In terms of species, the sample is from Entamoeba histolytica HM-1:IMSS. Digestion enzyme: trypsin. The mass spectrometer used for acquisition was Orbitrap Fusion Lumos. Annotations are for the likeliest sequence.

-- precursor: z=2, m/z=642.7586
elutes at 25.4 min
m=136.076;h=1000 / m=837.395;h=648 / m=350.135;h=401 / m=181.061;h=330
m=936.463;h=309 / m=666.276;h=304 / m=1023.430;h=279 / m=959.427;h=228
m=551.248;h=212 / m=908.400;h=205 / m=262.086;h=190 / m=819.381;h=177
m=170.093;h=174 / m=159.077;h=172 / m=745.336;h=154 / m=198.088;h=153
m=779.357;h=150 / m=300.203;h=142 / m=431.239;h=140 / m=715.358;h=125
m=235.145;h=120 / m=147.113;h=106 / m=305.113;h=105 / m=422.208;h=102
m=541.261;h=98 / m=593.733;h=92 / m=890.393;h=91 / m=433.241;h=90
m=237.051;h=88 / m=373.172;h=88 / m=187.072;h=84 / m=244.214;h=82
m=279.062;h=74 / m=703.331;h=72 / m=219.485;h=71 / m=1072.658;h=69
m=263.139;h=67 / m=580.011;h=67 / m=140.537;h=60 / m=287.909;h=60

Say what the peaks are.
y1 +K = 147.113, y3 +M[Oxidation]Q = 422.208, y4 +E = 551.248, y5 +D = 666.276, y6 +L = 779.357, y7 +E = 908.400, y8 +D = 1023.430, b2 +NM[Oxidation] = 262.086, y6-CH4SO = 715.358, y7-H2O = 890.393, y8-CH4SO = 959.427, b2-CH4SO = 198.088

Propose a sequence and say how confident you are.
NM[Oxidation]DELDEM[Oxidation]QK - 0.99